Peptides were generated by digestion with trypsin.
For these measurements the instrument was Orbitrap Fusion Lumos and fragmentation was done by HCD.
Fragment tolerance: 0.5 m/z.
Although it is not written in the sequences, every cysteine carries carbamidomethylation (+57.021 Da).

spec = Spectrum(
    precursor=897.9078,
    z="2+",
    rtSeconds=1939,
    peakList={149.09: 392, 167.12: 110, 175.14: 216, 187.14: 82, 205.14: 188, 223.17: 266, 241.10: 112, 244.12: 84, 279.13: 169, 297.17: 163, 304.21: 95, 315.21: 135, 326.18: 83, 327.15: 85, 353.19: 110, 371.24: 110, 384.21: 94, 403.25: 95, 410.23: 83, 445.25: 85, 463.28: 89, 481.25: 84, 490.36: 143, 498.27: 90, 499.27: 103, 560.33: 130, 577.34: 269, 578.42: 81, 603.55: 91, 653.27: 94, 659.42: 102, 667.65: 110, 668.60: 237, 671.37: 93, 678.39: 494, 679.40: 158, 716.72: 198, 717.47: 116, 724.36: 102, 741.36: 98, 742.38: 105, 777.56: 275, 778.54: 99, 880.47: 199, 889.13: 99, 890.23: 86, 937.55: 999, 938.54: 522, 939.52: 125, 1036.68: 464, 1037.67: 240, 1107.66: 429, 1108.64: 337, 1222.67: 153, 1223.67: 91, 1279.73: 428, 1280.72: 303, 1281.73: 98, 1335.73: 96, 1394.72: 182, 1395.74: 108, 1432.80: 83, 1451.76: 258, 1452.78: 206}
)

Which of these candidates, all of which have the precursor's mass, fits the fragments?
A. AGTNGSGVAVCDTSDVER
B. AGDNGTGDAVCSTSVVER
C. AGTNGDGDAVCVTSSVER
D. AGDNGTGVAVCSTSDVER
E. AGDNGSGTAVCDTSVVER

Result: C, AGTNGDGDAVCVTSSVER.

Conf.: near certain
Fragment assignments: 937.55 [y8], 938.54 [y8 M+1], 678.39 [y6], 1036.68 [y9], 1107.66 [y10], 1279.73 [y12], 1108.64 [y10 M+1], 1280.72 [y12 M+1], 777.56 [y7], 577.34 [y5], 1451.76 [y14], 1037.67 [y9 M+1], 175.14 [y1], 1452.78 [y14 M+1], 1394.72 [y13], 679.40 [y6 M+1], 1222.67 [y11], 490.36 [y4], 560.33 [y5-NH3], 1395.74 [y13 M+1], 742.38 [b9-NH3], 499.27 [b6-NH3], 778.54 [y7 M+1], 889.13 [parent-H2O++], 741.36 [b9-H2O], 403.25 [y3], 304.21 [y2], 384.21 [b5-NH3], 671.37 [b8-NH3], 1223.67 [y11 M+1], 498.27 [b6-H2O], 327.15 [b4-NH3], 326.18 [b4-H2O], 578.42 [y5 M+1]